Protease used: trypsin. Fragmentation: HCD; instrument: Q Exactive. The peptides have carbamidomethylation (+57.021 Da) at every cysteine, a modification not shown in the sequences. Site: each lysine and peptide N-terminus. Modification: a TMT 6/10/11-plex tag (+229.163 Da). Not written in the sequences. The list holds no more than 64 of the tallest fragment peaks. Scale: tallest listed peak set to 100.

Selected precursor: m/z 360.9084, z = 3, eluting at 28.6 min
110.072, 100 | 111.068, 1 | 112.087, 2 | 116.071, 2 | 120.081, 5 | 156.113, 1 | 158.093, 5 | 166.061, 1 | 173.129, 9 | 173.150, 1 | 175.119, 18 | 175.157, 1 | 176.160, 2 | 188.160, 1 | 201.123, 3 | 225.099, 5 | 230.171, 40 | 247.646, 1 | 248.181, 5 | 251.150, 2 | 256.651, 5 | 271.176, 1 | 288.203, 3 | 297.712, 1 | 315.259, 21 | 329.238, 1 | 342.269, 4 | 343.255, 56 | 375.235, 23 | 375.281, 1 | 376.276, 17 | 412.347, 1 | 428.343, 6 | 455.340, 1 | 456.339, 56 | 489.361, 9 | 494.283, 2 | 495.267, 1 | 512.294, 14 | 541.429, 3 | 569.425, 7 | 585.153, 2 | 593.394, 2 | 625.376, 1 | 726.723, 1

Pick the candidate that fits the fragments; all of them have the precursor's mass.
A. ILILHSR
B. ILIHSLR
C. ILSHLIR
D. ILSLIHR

B, which is ILIHSLR. In terms of matched b and y ions, the counts are 7 for A, 9 for B, 5 for C and 4 for D.

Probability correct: 85%
Ions assigned:
110.072	imm H
112.087	imm R-NH3
158.093	y1-NH3+
173.129	int(SL-CO)
175.119	y1+
201.123	int(SL)
225.099	int(HS)
230.171	intact tag
247.646	y4-H2O++
251.150	int(IH)
256.651	y4++
271.176	y2-NH3+
288.203	y2+
315.259	a1+
343.255	b1+
375.235	y3+
428.343	a2+
456.339	b2+
494.283	y4-H2O+
495.267	y4-NH3+
512.294	y4+
541.429	a3+
569.425	b3+
625.376	y5+